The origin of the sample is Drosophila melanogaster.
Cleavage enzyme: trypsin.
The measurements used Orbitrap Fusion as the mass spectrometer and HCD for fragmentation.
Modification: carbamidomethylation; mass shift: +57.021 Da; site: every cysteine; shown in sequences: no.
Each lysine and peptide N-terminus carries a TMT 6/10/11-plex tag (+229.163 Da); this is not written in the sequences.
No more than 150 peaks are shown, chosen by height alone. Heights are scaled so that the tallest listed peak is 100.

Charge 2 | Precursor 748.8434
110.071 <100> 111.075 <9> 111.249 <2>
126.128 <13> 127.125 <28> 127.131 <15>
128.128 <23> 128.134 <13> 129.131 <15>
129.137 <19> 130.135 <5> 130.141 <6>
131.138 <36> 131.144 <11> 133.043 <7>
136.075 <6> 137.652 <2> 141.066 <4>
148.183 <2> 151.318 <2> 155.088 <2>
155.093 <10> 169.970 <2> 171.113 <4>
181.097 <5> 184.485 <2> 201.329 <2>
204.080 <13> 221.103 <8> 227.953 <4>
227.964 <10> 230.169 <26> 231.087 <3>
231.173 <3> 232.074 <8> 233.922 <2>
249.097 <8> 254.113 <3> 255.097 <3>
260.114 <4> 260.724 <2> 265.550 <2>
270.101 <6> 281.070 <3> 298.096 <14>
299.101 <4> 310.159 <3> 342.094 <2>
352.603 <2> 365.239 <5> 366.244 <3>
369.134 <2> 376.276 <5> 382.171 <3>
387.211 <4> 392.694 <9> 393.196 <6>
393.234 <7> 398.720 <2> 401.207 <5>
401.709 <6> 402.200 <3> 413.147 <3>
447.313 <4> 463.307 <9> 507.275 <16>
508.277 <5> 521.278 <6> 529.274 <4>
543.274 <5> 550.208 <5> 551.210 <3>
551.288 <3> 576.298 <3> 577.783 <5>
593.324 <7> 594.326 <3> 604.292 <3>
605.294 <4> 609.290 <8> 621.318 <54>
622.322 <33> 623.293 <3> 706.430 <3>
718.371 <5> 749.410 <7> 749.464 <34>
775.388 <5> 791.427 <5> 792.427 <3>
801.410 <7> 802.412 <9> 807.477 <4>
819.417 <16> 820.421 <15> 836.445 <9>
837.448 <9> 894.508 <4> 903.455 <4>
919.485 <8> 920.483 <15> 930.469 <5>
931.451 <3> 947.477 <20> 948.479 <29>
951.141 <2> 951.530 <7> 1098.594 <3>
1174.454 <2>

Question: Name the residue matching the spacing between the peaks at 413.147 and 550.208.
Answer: Subtraction gives 137.061, which matches the residue mass of histidine (H) (137.059).

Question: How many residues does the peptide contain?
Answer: Residues: 10.

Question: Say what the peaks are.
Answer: 413.147 -> y3+, 550.208 -> y4+, 393.234 -> b1+, 507.275 -> b2+, 621.318 -> b3+, 718.371 -> b4+, 819.417 -> b5+, 947.477 -> b6+, 604.292 -> b3-NH3+, 801.410 -> b5-H2O+, 365.239 -> a1+, 593.324 -> a3+, 791.427 -> a5+, 919.485 -> a6+, 204.080 -> int CA-CO, 232.074 -> int CA, 270.101 -> int HC-CO, 298.096 -> int HC, 369.134 -> int HCA, 110.071 -> Imm-H, 133.043 -> Imm-C(cam), 136.075 -> Imm-Y, 230.169 -> whole tag, 126.128 -> reporter ion, 127.125 -> reporter ion, 127.131 -> reporter ion, 128.128 -> reporter ion, 128.134 -> reporter ion, 129.131 -> reporter ion, 129.137 -> reporter ion, 130.135 -> reporter ion, 130.141 -> reporter ion, 131.138 -> reporter ion, 131.144 -> reporter ion, 111.075 -> Imm-H M+1, 231.173 -> whole tag M+1, 299.101 -> int HC M+1, 508.277 -> b2+ M+1, 551.210 -> y4+ M+1, 594.326 -> a3+ M+1, 622.322 -> b3+ M+1, 792.427 -> a5+ M+1, 820.421 -> b5+ M+1

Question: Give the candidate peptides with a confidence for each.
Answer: {"YNNPTQHCAY": "99%"}